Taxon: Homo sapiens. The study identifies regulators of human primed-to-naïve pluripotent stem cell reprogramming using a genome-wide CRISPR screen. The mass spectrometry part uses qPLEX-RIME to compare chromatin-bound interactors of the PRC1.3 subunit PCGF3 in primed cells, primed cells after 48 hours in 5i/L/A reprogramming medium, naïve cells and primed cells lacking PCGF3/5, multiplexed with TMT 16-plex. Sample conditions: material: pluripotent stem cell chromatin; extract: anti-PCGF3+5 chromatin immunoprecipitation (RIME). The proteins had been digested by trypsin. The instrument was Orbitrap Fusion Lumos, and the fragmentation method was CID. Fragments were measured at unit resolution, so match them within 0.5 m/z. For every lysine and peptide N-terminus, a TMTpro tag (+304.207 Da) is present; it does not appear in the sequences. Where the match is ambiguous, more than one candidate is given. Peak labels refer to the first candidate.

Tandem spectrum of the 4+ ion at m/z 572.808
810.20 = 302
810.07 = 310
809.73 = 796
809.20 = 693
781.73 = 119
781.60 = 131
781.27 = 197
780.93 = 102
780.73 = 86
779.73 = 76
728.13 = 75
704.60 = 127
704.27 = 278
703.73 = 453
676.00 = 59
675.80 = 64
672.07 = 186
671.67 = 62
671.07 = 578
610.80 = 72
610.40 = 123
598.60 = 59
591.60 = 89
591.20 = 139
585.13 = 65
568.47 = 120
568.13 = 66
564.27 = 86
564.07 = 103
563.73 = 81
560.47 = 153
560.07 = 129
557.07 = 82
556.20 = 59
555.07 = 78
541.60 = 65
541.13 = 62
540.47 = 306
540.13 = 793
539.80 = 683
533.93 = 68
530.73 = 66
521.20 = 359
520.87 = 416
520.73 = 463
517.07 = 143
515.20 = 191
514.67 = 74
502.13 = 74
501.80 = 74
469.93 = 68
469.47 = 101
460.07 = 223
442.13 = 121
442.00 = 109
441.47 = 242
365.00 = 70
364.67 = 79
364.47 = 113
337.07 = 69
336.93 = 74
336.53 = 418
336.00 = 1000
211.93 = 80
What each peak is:
m/z 460.07: y4
m/z 517.07: y5
m/z 671.07: y7
m/z 336.00: y7++
m/z 728.13: y8
m/z 364.67: y8++
m/z 703.73: b12++
m/z 781.27: b14++
m/z 809.73: b15++
m/z 557.07: y6-NH3
m/z 442.00: y4-H2O or y10++
m/z 568.47: precursor-H2O++++
Putative peptide: GMPPPLR(+28.03)GGPGGPGGPGGPMGR - 30%
Measured neutral mass: 2287.203 Da